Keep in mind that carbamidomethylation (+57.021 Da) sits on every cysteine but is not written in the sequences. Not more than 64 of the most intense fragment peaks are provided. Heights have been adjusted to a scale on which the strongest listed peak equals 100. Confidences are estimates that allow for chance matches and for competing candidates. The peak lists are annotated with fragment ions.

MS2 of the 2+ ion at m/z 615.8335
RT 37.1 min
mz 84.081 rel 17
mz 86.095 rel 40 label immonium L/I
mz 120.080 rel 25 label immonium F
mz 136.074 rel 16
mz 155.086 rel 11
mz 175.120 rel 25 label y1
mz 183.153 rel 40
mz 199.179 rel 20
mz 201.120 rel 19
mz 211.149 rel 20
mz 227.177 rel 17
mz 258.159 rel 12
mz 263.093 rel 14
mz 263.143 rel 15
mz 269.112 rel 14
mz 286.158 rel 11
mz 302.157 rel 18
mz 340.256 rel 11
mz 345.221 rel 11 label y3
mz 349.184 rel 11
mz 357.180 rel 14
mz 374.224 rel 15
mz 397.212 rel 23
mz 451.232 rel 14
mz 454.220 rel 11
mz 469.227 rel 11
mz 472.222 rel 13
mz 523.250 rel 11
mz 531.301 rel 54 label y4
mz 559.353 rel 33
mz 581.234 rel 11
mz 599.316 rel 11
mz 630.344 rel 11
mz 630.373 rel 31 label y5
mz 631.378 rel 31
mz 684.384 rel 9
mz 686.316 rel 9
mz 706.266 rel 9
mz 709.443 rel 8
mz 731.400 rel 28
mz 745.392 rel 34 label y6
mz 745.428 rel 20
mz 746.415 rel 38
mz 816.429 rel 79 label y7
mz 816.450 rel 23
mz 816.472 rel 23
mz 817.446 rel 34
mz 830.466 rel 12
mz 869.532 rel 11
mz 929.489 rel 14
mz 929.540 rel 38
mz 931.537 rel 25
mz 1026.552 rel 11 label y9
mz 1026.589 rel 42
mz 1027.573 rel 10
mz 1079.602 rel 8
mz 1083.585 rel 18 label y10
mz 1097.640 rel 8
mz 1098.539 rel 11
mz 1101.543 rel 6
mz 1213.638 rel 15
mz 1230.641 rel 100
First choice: FGPIADVWVAR
Confidence in the match: 99%
Chemical formula: C59H87N15O14; Intensity explained: 25%; Cleavages seen: 8 of 10; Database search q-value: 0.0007; Protein's organism: Schistosoma haematobium; Order not fixed by the main ion series: P3-I4, V9-A10

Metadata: Sample species: Schistosoma haematobium. The sample: run type: fraction series; strain: Egyptian strain; extract: OFFGEL fraction, trypsin digest; fraction: 9. Proteins were cut into peptides with trypsin. Mass spectrometer: TripleTOF 5600.